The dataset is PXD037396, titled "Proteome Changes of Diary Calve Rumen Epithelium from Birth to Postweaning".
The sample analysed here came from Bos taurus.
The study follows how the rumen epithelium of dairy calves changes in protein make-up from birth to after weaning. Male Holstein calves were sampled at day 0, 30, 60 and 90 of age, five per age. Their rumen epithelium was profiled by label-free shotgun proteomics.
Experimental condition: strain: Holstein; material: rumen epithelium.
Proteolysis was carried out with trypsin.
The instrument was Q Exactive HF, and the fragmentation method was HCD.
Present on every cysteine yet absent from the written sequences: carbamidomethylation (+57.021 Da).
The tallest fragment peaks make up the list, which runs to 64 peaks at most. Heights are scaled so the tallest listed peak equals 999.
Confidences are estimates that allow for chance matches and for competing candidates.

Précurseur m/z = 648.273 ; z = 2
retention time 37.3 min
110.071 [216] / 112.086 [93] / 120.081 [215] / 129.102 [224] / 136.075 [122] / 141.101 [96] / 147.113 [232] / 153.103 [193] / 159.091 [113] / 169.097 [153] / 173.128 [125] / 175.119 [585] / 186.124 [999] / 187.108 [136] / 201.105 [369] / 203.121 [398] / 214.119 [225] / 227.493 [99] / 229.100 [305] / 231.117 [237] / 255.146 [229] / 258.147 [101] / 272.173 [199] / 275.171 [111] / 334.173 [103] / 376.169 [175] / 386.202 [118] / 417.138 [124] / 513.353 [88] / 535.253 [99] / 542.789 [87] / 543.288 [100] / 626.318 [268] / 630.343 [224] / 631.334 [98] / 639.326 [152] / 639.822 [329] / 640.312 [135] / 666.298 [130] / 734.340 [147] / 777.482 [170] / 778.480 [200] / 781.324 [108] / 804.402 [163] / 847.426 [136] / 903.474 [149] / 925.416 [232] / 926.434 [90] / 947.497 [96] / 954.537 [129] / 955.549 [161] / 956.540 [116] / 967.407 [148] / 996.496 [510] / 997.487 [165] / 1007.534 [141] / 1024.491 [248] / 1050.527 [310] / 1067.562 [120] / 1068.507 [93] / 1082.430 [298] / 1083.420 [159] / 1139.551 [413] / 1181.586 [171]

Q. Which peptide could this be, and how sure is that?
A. NVDWDMMEQK
Confidence in the match: 99%

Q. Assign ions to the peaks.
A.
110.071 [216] ? / 112.086 [93] ? / 120.081 [215] ? / 129.102 [224] y1-H2O / 136.075 [122] ? / 141.101 [96] ? / 147.113 [232] y1 / 153.103 [193] ? / 159.091 [113] Imm-W / 169.097 [153] ? / 173.128 [125] ? / 175.119 [585] ? / 186.124 [999] a2 / 187.108 [136] ? / 201.105 [369] ? / 203.121 [398] ? / 214.119 [225] b2 / 227.493 [99] ? / 229.100 [305] ? / 231.117 [237] ? / 255.146 [229] ? / 258.147 [101] y2-NH3 / 272.173 [199] ? / 275.171 [111] y2 / 334.173 [103] ? / 376.169 [175] ? / 386.202 [118] y3-H2O / 417.138 [124] internal-DWD / 513.353 [88] ? / 535.253 [99] y4 / 542.789 [87] ? / 543.288 [100] ? / 626.318 [268] ? / 630.343 [224] ? / 631.334 [98] ? / 639.326 [152] ? / 639.822 [329] ? / 640.312 [135] ? / 666.298 [130] y5 / 734.340 [147] ? / 777.482 [170] ? / 778.480 [200] ? / 781.324 [108] y6 / 804.402 [163] ? / 847.426 [136] ? / 903.474 [149] ? / 925.416 [232] ? / 926.434 [90] ? / 947.497 [96] ? / 954.537 [129] ? / 955.549 [161] ? / 956.540 [116] ? / 967.407 [148] y7 / 996.496 [510] ? / 997.487 [165] ? / 1007.534 [141] ? / 1024.491 [248] ? / 1050.527 [310] ? / 1067.562 [120] ? / 1068.507 [93] ? / 1082.430 [298] y8 / 1083.420 [159] ? / 1139.551 [413] ? / 1181.586 [171] ?

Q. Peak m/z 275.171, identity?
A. m/z 275.171: y2, the last 2 residues (QK), charge 1+.

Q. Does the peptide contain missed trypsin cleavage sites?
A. It has none.